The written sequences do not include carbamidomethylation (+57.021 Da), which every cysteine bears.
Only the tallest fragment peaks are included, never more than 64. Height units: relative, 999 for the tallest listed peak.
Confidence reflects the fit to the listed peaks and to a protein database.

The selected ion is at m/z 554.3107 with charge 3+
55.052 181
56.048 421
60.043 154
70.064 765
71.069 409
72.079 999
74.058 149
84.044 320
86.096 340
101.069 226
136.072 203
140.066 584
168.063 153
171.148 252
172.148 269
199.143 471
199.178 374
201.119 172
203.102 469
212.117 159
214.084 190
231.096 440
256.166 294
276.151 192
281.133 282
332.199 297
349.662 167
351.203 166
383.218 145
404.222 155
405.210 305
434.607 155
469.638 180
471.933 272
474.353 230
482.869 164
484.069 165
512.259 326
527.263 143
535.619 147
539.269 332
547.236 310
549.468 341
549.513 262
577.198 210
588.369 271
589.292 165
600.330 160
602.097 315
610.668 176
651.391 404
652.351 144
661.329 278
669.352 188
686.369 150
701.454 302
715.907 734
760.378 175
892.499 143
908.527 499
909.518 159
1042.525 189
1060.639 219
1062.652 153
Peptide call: TEELQPYVLDVVKK - 0.90
Mods: none
Formula: C76H125N17O24
Precursor mass error: +1.2 ppm
Share of listed intensity explained: 30%
Bond coverage: 5 of 13
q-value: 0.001
Observed mass: 1659.910 Da
Matched peaks:
55.052 181 ?
56.048 421 ?
60.043 154 ?
70.064 765 Imm-P
71.069 409 ?
72.079 999 Imm-V
74.058 149 ?
84.044 320 Imm-E-H2O
86.096 340 Imm-L/I
101.069 226 ?
136.072 203 ?
140.066 584 ?
168.063 153 ?
171.148 252 ?
172.148 269 ?
199.143 471 ?
199.178 374 ?
201.119 172 ?
203.102 469 a2
212.117 159 ?
214.084 190 ?
231.096 440 b2
256.166 294 ?
276.151 192 ?
281.133 282 ?
332.199 297 ?
349.662 167 ?
351.203 166 ?
383.218 145 ?
404.222 155 ?
405.210 305 ?
434.607 155 ?
469.638 180 ?
471.933 272 ?
474.353 230 ?
482.869 164 ?
484.069 165 ?
512.259 326 ?
527.263 143 ?
535.619 147 ?
539.269 332 ?
547.236 310 ?
549.468 341 ?
549.513 262 ?
577.198 210 ?
588.369 271 y5
589.292 165 ?
600.330 160 ?
602.097 315 ?
610.668 176 ?
651.391 404 y11++
652.351 144 ?
661.329 278 ?
669.352 188 ?
686.369 150 ?
701.454 302 y6
715.907 734 y12++
760.378 175 ?
892.499 143 ?
908.527 499 ?
909.518 159 ?
1042.525 189 ?
1060.639 219 y9
1062.652 153 ?

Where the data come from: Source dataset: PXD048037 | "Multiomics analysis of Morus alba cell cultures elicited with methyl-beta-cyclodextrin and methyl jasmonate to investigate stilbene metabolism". Sample species: Morus alba. Recorded for this sample: material: suspension culture cells; extract: total protein, phenol extraction, tryptic digest. Proteolytic enzyme: trypsin. Setup: 6550 iFunnel Q-TOF LC/MS, CID.